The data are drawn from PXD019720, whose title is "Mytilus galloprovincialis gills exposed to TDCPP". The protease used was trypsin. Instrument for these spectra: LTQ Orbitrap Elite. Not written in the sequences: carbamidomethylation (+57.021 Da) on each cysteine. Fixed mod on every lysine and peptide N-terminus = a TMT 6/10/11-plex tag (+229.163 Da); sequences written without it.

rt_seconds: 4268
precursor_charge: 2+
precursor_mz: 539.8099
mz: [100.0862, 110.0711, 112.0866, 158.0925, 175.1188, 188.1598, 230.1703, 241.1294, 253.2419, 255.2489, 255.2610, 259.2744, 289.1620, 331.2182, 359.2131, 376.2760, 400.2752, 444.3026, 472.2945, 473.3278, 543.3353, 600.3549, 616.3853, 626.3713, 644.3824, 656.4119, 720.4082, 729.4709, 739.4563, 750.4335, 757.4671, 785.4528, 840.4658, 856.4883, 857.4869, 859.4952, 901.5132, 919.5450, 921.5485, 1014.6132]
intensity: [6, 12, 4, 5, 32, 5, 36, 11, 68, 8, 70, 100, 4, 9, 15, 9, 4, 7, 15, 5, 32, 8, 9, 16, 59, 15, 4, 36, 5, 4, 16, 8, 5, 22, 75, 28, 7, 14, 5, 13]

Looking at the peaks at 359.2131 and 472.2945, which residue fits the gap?
The spacing comes out at 113.0814. That corresponds to leucine or isoleucine (L/I), residue mass 113.0841.

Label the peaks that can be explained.
immonium R-NH3 at 112.0866, y1-NH3+ at 158.0925, y1+ at 175.1188, tag ion at 230.1703, a1+ at 331.2182, b1+ at 359.2131, a2+ at 444.3026, b2+ at 472.2945, b3+ at 543.3353, a4+ at 616.3853, b4-H2O+ at 626.3713, b4+ at 644.3824, y6-CH4SO+ at 656.4119, y6+ at 720.4082, a5+ at 729.4709, b5-H2O+ at 739.4563, b5+ at 757.4671

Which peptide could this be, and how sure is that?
{"ELATIM[Oxidation]R": "near certain"}

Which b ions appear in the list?
b1, b2, b3, b4 and b5.

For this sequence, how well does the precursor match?
Error in ppm: -0.3 (calculated m/z 539.8100).